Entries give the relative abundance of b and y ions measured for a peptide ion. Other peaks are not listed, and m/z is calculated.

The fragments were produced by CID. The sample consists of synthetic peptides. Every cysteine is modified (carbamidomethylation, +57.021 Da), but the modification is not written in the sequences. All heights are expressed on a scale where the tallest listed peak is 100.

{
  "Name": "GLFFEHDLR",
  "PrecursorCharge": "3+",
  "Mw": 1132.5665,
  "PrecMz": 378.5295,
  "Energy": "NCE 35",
  "peak_list": [[482.238, 100, "y7^2+"], [171.113, 36, "b2"], [288.203, 10, "y2"], [318.181, 6, "b3"], [144.605, 4, "y2^2+"], [669.331, 1, "y5"], [403.230, 1, "y3"], [540.289, 1, "y4"], [175.119, 1, "y1"], [538.780, 1, "y8^2+"], [594.292, 1, "b5"], [480.235, 1, "b8^2+"], [816.400, 1, "y6"], [731.351, 1, "b6"]]
}

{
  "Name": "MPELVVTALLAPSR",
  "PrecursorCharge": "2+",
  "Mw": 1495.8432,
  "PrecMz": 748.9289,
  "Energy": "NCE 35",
  "peak_list": [[430.241, 100, "y4"], [1067.617, 67, "b10"], [927.562, 64, "y9"], [359.204, 55, "y3"], [1138.654, 52, "b11"], [656.409, 47, "y6"], [828.494, 45, "y8"], [543.325, 43, "y5"], [954.533, 30, "b9"], [1026.631, 28, "y10"], [727.446, 26, "y7"], [570.296, 26, "b5"], [570.361, 26, "y11^2+"], [669.364, 23, "b6"], [1139.715, 21, "y11"], [841.449, 17, "b8"], [471.227, 10, "b4"], [683.409, 7, "y13^2+"], [358.143, 7, "b3"], [770.412, 7, "b7"], [1268.757, 5, "y12"], [1365.810, 2, "y13"], [1235.707, 2, "b12"], [262.151, 1, "y2"], [229.101, 1, "b2"], [1322.739, 1, "b13"], [464.285, 1, "y9^2+"], [364.227, 1, "y7^2+"]]
}

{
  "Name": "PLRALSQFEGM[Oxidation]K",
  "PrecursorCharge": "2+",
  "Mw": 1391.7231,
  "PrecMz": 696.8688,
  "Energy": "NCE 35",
  "peak_list": [[1042.568, 100, "b9"], [551.366, 70, "b5"], [351.170, 36, "y3"], [766.457, 35, "b7"], [623.816, 29, "b11^2+"], [913.525, 28, "b8"], [1246.625, 27, "b11"], [627.281, 27, "y5"], [1099.589, 20, "b10"], [480.212, 20, "y4"], [842.371, 19, "y7"], [513.750, 18, "y9^2+"], [1026.492, 18, "y9"], [648.342, 16, "y11^2+"], [550.298, 13, "b10^2+"], [1182.594, 13, "y10"], [438.282, 13, "b4"], [367.245, 12, "b3"], [638.398, 12, "b6"], [294.148, 11, "y2"], [755.339, 11, "y6"], [211.144, 6, "b2"], [521.788, 5, "b9^2+"], [457.266, 3, "b8^2+"], [955.455, 2, "y8"], [378.173, 2, "y6^2+"], [319.703, 1, "b6^2+"], [383.732, 1, "b7^2+"]]
}

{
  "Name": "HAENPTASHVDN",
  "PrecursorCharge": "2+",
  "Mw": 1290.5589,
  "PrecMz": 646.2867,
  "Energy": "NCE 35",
  "peak_list": [[580.260, 100, "b11^2+"], [522.747, 72, "b10^2+"], [473.212, 51, "b9^2+"], [571.247, 34, "y5"], [840.385, 26, "y8"], [721.326, 24, "b7"], [1083.470, 20, "y10"], [452.189, 19, "b4"], [484.215, 18, "y4"], [209.103, 18, "b2"], [954.428, 17, "y9"], [808.358, 16, "b8"], [945.417, 12, "b9"], [1154.507, 10, "y11"], [338.146, 8, "b3"], [347.156, 3, "y3"], [743.332, 2, "y7"], [1044.486, 2, "b10"], [650.289, 2, "b6"], [248.088, 2, "y2"], [549.242, 1, "b5"], [420.696, 1, "y8^2+"], [404.683, 1, "b8^2+"], [477.717, 1, "y9^2+"]]
}

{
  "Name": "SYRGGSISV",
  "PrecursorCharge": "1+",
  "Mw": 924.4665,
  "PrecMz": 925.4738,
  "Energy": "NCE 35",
  "peak_list": [[808.395, 100, "b8"], [407.204, 85, "b3"], [721.363, 41, "b7"], [675.378, 36, "y7"], [608.279, 18, "b6"], [838.442, 12, "y8"], [464.225, 12, "b4"], [521.247, 8, "b5"], [519.277, 7, "y6"], [462.256, 3, "y5"], [405.234, 1, "y4"], [318.202, 1, "y3"]]
}

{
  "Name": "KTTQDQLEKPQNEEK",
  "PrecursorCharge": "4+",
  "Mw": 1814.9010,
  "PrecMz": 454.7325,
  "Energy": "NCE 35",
  "peak_list": [[557.791, 100, "y9^2+"], [501.249, 76, "y8^2+"], [351.674, 36, "b6^2+"], [436.727, 27, "y7^2+"], [372.196, 24, "y9^3+"], [372.680, 24, "y6^2+"], [563.276, 12, "y14^3+"], [679.333, 12, "y11^2+"], [529.593, 10, "y13^3+"], [390.544, 9, "b10^3+"], [702.342, 9, "b6"], [230.132, 8, "b4^2+"], [230.150, 8, "b2"], [334.501, 7, "y8^3+"], [408.217, 7, "b7^2+"], [414.882, 7, "y10^3+"], [514.258, 6, "b13^3+"], [519.241, 6, "y4"], [459.256, 6, "b4"], [574.283, 5, "b5"], [276.155, 5, "y2"], [495.911, 5, "y12^3+"], [621.820, 4, "y10^2+"], [331.198, 3, "b3"], [744.352, 3, "y6"], [433.230, 2, "b11^3+"], [405.198, 2, "y3"], [287.645, 2, "b5^2+"], [471.244, 2, "b12^3+"], [147.113, 1, "y1"], [472.738, 1, "b8^2+"], [649.341, 1, "b11^2+"], [536.785, 1, "b9^2+"], [647.299, 1, "y5"], [770.884, 1, "b13^2+"], [324.153, 1, "y5^2+"], [743.363, 1, "y12^2+"], [260.124, 1, "y4^2+"], [203.103, 1, "y3^2+"], [706.362, 1, "b12^2+"], [358.193, 1, "b9^3+"], [585.312, 1, "b10^2+"], [872.447, 1, "y7"], [815.426, 1, "b7"], [166.102, 1, "b3^2+"], [944.468, 1, "b8"], [1297.675, 1, "b11"], [835.405, 1, "b14^2+"]]
}

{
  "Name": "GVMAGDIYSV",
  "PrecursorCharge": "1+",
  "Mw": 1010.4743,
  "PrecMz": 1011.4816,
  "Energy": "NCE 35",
  "peak_list": [[807.371, 100, "b8"], [894.403, 75, "b9"], [644.307, 62, "b7"], [855.392, 32, "y8"], [724.351, 15, "y7"], [531.223, 12, "b6"], [653.314, 4, "y6"], [596.293, 2, "y5"], [368.182, 2, "y3"], [359.175, 1, "b4"], [416.196, 1, "b5"], [954.460, 1, "y9"], [481.266, 1, "y4"], [288.138, 1, "b3"]]
}